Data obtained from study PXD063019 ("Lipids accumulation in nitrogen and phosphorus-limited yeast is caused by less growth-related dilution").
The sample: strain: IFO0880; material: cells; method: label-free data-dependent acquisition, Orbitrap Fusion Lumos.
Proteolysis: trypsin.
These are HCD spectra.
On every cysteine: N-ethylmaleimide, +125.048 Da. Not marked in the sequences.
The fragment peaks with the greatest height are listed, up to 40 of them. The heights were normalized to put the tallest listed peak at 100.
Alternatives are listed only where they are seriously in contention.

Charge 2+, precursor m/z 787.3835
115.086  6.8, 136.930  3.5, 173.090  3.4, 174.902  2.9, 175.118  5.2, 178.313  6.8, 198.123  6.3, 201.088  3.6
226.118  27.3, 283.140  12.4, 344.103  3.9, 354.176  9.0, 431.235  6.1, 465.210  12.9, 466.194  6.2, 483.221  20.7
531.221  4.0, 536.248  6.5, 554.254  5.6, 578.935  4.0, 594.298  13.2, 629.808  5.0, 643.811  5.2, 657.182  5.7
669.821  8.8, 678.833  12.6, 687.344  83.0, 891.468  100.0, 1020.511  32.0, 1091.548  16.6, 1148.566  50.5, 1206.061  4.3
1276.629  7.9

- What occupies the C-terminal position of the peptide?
  Arginine, i.e. R.

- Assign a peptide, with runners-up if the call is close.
  EAPQGAEPTVYQQR [0.99]

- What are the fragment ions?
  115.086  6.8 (unknown), 136.930  3.5 (unknown), 173.090  3.4 (a2), 174.902  2.9 (unknown), 175.118  5.2 (y1), 178.313  6.8 (unknown), 198.123  6.3 (internal-PQ-CO), 201.088  3.6 (b2)
226.118  27.3 (internal-PQ), 283.140  12.4 (internal-PQG), 344.103  3.9 (unknown), 354.176  9.0 (internal-APQG), 431.235  6.1 (y3), 465.210  12.9 (b5-H2O), 466.194  6.2 (b5-NH3), 483.221  20.7 (b5)
531.221  4.0 (unknown), 536.248  6.5 (b6-H2O), 554.254  5.6 (b6), 578.935  4.0 (unknown), 594.298  13.2 (y4), 629.808  5.0 (y11-H2O 2+), 643.811  5.2 (unknown), 657.182  5.7 (unknown)
669.821  8.8 (unknown), 678.833  12.6 (y12-NH3 2+), 687.344  83.0 (y12 2+), 891.468  100.0 (y7), 1020.511  32.0 (y8), 1091.548  16.6 (y9), 1148.566  50.5 (y10), 1206.061  4.3 (unknown)
1276.629  7.9 (y11)

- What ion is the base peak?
  That's y7 at m/z 891.468, in other words the last 7 residues (PTVYQQR), charge 1+.

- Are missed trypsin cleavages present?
  None present.

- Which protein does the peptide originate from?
  RHTO0S14e01706g1_1 (RHTO0S_14e01706g, A0A061BBH1, Rhodotorula toruloides), residues 225 to 238; it is shared, with other genes numbering 1.